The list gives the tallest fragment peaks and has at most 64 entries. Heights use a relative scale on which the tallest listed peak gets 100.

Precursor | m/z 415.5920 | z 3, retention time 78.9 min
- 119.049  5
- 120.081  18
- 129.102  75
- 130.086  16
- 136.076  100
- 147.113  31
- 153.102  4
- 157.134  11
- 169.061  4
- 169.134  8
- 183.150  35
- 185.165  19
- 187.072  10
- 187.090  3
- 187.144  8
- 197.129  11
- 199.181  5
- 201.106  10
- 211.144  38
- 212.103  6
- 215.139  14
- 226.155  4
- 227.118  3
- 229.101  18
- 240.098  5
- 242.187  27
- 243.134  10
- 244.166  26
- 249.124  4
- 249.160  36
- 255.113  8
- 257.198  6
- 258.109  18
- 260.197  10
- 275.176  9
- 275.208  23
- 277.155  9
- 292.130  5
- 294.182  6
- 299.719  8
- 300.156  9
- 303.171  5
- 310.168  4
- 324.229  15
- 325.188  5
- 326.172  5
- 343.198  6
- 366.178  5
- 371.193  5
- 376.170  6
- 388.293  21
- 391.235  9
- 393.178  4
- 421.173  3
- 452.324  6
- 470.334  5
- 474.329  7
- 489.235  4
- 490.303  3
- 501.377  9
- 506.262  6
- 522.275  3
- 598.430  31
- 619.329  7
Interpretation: YLEGAIPILKK
Assignment confidence: almost certain, 99%
Mods: none
Elemental formula: C60H101N13O15
Theoretical neutral mass: 1243.7540 Da
Stretches of unproven order: Y1-L2, E3-I6
Ion assignments: 147.113 is y1 | 275.208 is y2 | 388.293 is y3 | 501.377 is y4 | 598.430 is y5 | 299.719 is y5++ | 277.155 is b2 | 129.102 is y1-H2O | 130.086 is y1-NH3 | 257.198 is y2-H2O | 249.160 is a2 | 240.098 is int EGA-H2O | 258.109 is int EGA | 300.156 is int LEG | 324.229 is int IPI | 371.193 is int LEGA | 452.324 is int PILK | 136.076 is immonium Y

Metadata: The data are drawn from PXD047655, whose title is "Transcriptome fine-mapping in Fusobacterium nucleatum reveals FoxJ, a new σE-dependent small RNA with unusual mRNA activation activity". The sample is from Fusobacterium nucleatum subsp. nucleatum ATCC 23726. Sample details: strain: ATCC 23726; material: cells; genome: NZ_CP028109.1. For digestion, trypsin was used. The instrument was Orbitrap Fusion, and the fragmentation method was HCD.